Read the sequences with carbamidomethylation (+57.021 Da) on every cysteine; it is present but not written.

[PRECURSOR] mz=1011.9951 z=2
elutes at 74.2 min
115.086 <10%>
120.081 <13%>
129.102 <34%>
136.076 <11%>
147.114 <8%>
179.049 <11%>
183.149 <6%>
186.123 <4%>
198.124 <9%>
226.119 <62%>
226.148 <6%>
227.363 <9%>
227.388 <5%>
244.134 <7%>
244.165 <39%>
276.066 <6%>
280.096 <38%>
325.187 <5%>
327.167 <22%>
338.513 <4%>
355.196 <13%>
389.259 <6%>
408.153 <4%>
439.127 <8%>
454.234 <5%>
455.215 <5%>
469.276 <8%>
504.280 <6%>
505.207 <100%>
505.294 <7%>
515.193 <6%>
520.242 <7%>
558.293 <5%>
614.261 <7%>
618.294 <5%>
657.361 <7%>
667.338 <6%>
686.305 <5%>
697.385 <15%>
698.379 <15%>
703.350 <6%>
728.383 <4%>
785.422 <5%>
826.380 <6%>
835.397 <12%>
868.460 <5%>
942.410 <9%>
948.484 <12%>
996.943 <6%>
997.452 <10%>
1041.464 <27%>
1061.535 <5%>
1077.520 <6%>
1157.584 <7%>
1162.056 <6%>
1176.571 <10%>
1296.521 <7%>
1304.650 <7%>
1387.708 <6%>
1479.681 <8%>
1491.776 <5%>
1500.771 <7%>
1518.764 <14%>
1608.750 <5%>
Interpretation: KDEFPFALEVQTLPQTC (0.99)
PTMs: only the fixed ones
Calculated monoisotopic mass: 2021.9768 Da
Explained intensity: 47%
Bond coverage: 11 of 16
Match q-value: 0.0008
Precursor neutral mass: 2021.976 Da
Cleavage: one end was not made by the enzyme
What each peak is: 505.207 y4, 226.119 b2-H2O, 280.096 y2, 327.167 int PQT, 1518.764 b13, 120.081 imm F, 835.397 b7, 948.484 b8, 179.049 y1, 1176.571 b10, 1500.771 b13-H2O, 1304.650 b11, 520.242 b4, 657.361 int PFALEV, 1387.708 b12-H2O, 703.350 b12++, 1077.520 b9, 618.294 y5, 558.293 int PFALE, 408.153 y3

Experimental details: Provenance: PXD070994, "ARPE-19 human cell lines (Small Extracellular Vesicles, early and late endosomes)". The sample originates from Homo sapiens. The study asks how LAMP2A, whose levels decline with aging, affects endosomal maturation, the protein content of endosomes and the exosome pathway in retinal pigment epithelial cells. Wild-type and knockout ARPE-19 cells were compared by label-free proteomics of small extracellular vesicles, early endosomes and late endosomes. The sample: strain: ARPE-19; material: small extracellular vesicles. The proteins were cleaved with trypsin. The spectra were recorded on Q Exactive HF.